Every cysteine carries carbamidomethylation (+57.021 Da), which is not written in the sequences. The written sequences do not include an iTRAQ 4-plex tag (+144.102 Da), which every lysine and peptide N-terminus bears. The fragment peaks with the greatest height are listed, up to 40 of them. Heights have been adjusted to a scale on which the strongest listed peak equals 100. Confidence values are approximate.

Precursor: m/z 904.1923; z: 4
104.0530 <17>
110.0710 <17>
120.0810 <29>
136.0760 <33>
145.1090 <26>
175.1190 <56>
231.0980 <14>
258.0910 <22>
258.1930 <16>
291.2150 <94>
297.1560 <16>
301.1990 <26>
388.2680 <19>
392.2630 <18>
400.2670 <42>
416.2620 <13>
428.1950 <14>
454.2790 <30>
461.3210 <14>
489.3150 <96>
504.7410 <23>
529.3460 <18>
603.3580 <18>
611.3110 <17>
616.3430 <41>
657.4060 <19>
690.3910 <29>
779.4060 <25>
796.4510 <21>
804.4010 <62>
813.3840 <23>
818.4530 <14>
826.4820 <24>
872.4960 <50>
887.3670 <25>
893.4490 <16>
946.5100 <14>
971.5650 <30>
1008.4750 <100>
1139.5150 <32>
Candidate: GVVSEYNDMVTELCSGPCVAIEIQQSNPTK
Certainty: 0.90
Not ruled out: none found
Formula: C147[13C]6H249N39[15N]2O53S3; Intensity explained: 57%; Backbone bonds with an ion: 14 of 29; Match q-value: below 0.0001; Protein match: Nucleoside diphosphate kinase homolog 7 (Nme7, Q9QXL8); Position in protein: 309-338; Protein's organism: Mus musculus
Peak annotations:
1008.4750  b8
489.3150  y3
291.2150  y1
400.2670  b3
616.3430  b5
136.0760  Imm-Y
1139.5150  b9
690.3910  y5
145.1090  tag ion
301.1990  b2
779.4060  b6
258.0910  int(PC)
392.2630  y2
603.3580  y4
104.0530  Imm-M
893.4490  b7
231.0980  int(TE)
428.1950  int(PCVA)
946.5100  y7
818.4530  y6

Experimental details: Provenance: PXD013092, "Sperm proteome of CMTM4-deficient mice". The analysed material came from Mus musculus. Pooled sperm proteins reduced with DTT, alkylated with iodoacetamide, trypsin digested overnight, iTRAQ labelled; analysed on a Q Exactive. Sample details: material: sperm; itraq mix: Cmtm4 knockout and wild type. Protease used: trypsin. Instrument: Q Exactive.